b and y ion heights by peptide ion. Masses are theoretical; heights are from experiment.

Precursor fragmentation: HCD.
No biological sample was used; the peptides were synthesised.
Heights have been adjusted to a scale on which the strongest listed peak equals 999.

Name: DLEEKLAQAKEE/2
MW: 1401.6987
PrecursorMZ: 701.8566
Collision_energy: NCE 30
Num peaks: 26
148.0604 82 y1
229.1183 968 b2
277.1030 245 y2
358.1609 550 b3
405.1980 591 y3
458.7585 92 y8++
464.2427 41 b8++
476.2351 510 y4
487.2035 387 b4
523.2798 214 y9++
563.8088 102 b10++
587.8011 398 y10++
604.2937 285 y5
615.2985 133 b5
628.3301 999 b11++
644.3432 459 y11++
675.3308 571 y6
728.3825 449 b6
788.4149 510 y7
799.4196 469 b7
916.5098 408 y8
927.4782 285 b8
998.5153 459 b9
1045.5524 357 y9
1126.6102 173 b10
1174.5950 255 y10

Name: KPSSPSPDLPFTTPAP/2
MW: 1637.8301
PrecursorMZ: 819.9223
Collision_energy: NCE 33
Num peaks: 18
116.0706 619 y1
187.1077 330 y2
226.1550 80 b2
284.1605 999 y3
385.2082 150 y4
400.2191 30 b4
455.2375 40 b9++
503.7638 130 b10++
584.3038 100 b6
627.8219 50 b12++
730.3770 70 y7
762.3907 40 b15++
796.3835 180 b8
909.4677 599 b9
1006.5204 40 b10
1153.5887 150 b11
1254.6365 80 b12
1355.6842 200 b13

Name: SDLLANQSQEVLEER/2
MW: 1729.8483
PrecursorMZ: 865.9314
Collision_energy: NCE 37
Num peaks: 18
175.1190 330 y1
203.0663 290 b2
304.1616 500 y2
316.1503 999 b3
429.2344 130 b4
433.2041 250 y3
500.2715 70 b5
546.2882 320 y4
614.3144 20 b6
645.3566 290 y5
742.3730 20 b7
774.3992 210 y6
902.4578 210 y7
989.4898 609 y8
1117.5483 230 y9
1231.5913 599 y10
1302.6284 659 y11
1415.7125 90 y12

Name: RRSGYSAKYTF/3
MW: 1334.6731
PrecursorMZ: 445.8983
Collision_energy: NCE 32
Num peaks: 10
157.1084 10 b2++
166.0863 250 y1
267.1339 200 y2
354.1828 40 b6++
389.7014 100 b7++
453.7488 999 b8++
535.2805 170 b9++
585.8044 60 b10++
778.3954 40 b7
906.4904 20 b8

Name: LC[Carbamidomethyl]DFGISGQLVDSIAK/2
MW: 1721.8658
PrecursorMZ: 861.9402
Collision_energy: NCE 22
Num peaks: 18
147.1128 90 y1
218.1499 120 y2
274.1220 260 b2
389.1489 250 b3
533.2930 220 y5
536.2173 150 b4
593.2388 120 b5
706.3229 380 b6
793.3549 100 b7
805.3981 190 y15++
930.5255 350 y9
1017.5575 999 y10
1130.6416 160 y11
1187.6631 250 y12
1305.6144 70 b12
1334.7314 170 y13
1449.7584 300 y14
1576.7676 70 b15

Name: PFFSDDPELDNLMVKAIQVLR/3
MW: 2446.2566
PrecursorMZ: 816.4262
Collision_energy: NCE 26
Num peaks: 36
175.1190 50 y1
245.1284 450 b2
288.2030 20 y2
387.2714 20 y3
392.1969 120 b3
414.2767 30 y7++
463.8109 20 y8++
479.2289 50 b4
515.3300 40 y4
529.3312 30 y9++
594.2559 90 b5
628.4141 50 y5
642.8947 60 y11++
699.4512 170 y6
700.4081 30 y12++
709.2828 150 b6
756.9501 60 y13++
821.4714 40 y14++
827.5461 110 y7
869.9979 869 y15++
926.6146 80 y8
927.5113 230 y16++
935.3781 30 b8
985.0248 220 y17++
1028.5408 529 y18++
1048.4622 20 b9
1057.6550 90 y9
1080.5377 10 b19++
1102.0750 999 y19++
1163.4891 40 b10
1170.7391 30 y10
1175.6093 220 y20++
1277.5321 40 b11
1284.7820 30 y11
1390.6161 30 b12
1399.8090 40 y12

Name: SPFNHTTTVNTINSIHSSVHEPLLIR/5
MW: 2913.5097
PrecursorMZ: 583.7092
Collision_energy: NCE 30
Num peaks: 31
175.1190 100 y1
185.0921 130 b2
288.2030 70 y2
306.2156 280 y5++
342.6586 20 b6++
393.1825 30 b7++
401.2871 150 y3
439.2664 120 y7++
443.7063 30 b8++
514.3712 90 y4
534.6301 90 y14+++
550.2620 30 b10++
572.3248 50 y15+++
575.8326 120 y10++
600.7858 60 b11++
611.4239 999 y5
644.0217 110 y17+++
644.3621 539 y11++
684.3100 70 b6
700.9041 70 y12++
740.4665 200 y6
744.4201 150 y13++
801.4415 599 y14++
857.9836 250 y15++
877.5254 130 y7
886.4053 90 b8
965.5289 130 y17++
985.4738 30 b9
1063.6259 80 y9
1150.6578 130 y10
1287.7168 30 y11

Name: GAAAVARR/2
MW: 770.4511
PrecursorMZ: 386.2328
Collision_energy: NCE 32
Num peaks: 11
129.0659 280 b2
175.1190 999 y1
200.1030 420 b3
271.1401 110 b4
286.6850 120 y5++
322.2036 230 y6++
357.7221 110 y7++
402.2572 120 y3
501.3256 140 y4
572.3627 180 y5
597.3467 170 b7

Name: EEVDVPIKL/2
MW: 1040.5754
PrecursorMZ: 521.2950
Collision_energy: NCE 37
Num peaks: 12
132.1019 30 y1
235.6705 10 y4++
259.0925 250 b2
260.1969 999 y2
358.1609 20 b3
373.2809 80 y3
470.3337 849 y4
473.1878 40 b4
569.4021 170 y5
572.2562 10 b5
684.4291 120 y6
783.4974 70 y7

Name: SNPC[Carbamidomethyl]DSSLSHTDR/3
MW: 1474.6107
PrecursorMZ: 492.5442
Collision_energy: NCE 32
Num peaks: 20
175.1190 236 y1
202.0822 458 b2
264.6299 125 y4++
290.1459 55 y2
299.1350 14 b3
308.1459 111 y5++
364.6879 42 y6++
391.1936 263 y3
408.2039 69 y7++
451.7200 111 y8++
509.2334 208 y9++
528.2525 263 y4
589.2488 624 y10++
615.2845 458 y5
637.7751 999 y11++
728.3686 139 y6
815.4006 166 y7
902.4326 236 y8
1017.4596 388 y9
1177.4902 250 y10

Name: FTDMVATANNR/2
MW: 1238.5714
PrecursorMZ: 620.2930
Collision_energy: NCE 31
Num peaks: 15
175.1190 50 y1
249.1234 120 b2
289.1619 20 y2
364.1503 430 b3
403.2048 70 y3
474.2419 120 y4
495.1908 70 b4
575.2896 290 y5
594.2592 30 b5
646.3267 999 y6
665.2963 10 b6
745.3951 420 y7
876.4356 160 y8
991.4626 380 y9
1092.5103 70 y10

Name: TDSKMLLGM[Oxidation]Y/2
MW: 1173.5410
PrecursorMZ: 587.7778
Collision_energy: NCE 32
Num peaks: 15
182.0812 999 y1
217.0819 949 b2
304.1139 150 b3
329.1166 629 y2
386.1380 440 y3
432.2089 170 b4
499.2221 190 y4
563.2494 500 b5
676.3334 619 b6
789.4175 420 b7
846.4390 979 b8
871.4416 120 y7
958.4736 480 y8
993.4744 160 b9
1073.5006 150 y9

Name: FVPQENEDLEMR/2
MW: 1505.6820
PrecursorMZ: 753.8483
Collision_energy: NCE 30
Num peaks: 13
175.1190 40 y1
247.1441 50 b2
306.1594 110 y2
435.2020 50 y3
548.2861 80 y4
582.2535 10 y9++
630.7799 999 y10++
663.3130 60 y5
792.3557 50 y6
906.3986 140 y7
1035.4412 340 y8
1163.4998 100 y9
1260.5525 280 y10

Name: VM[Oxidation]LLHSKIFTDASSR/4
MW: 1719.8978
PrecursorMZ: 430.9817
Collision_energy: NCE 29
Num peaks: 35
175.0951 40 y3++
175.1190 120 y1
210.6137 40 y4++
247.1111 130 b2
262.1510 270 y2
305.6727 40 b5++
318.6510 20 y6++
349.1830 999 y3
360.1952 80 b3
396.2266 20 b10+++
413.2362 100 b7++
416.8826 90 y11+++
420.2201 729 y4
434.5689 100 b11+++
454.5772 40 y12+++
469.7782 30 b8++
473.2792 40 b4
492.2719 70 y13+++
535.2471 579 y5
541.2838 290 y14+++
543.3124 30 b9++
556.2908 90 y10++
593.8363 40 b10++
610.3381 30 b5
624.8202 120 y11++
636.2947 230 y6
651.3497 100 b11++
681.3622 60 y12++
697.3702 20 b6
783.3632 130 y7
825.4651 20 b7
896.4472 50 y8
938.5492 10 b8
1024.5422 10 y9
1111.5742 10 y10